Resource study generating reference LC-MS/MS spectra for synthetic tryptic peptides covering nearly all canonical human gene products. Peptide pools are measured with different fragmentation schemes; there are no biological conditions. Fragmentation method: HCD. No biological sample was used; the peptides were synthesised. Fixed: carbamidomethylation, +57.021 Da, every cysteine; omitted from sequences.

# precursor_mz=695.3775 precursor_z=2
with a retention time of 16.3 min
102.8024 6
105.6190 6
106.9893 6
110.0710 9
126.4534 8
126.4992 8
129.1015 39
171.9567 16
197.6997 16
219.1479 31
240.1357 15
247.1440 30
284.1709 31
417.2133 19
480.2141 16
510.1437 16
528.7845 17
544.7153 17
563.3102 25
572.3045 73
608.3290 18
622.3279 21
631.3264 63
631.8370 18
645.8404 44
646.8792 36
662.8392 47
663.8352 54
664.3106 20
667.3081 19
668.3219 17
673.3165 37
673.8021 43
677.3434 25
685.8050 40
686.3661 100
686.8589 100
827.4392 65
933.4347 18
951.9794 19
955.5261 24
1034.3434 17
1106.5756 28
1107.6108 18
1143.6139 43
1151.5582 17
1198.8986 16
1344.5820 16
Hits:
1. VFSTKSNLTQHK | 99%
Mods: none
Molecular formula: C61H100N18O19
Precursor error: -0.6 ppm
Matched intensity: 50%
Bond coverage: 7 of 11
Measured neutral mass: 1388.740 Da
Order not fixed by the main ion series: S6-Q10
Ions assigned:
* 686.3661 = precursor-H2O++
* 686.8589 = precursor-NH3++
* 572.3045 = y10++
* 827.4392 = y7
* 645.8404 = y11++
* 1143.6139 = y10
* 129.1015 = y1-H2O
* 284.1709 = y2
* 219.1479 = a2
* 247.1440 = b2
* 1106.5756 = b10
* 563.3102 = b5
* 955.5261 = y8
* 622.3279 = b11++
* 417.2133 = b4-H2O
* 528.7845 = y9++
* 110.0710 = H immonium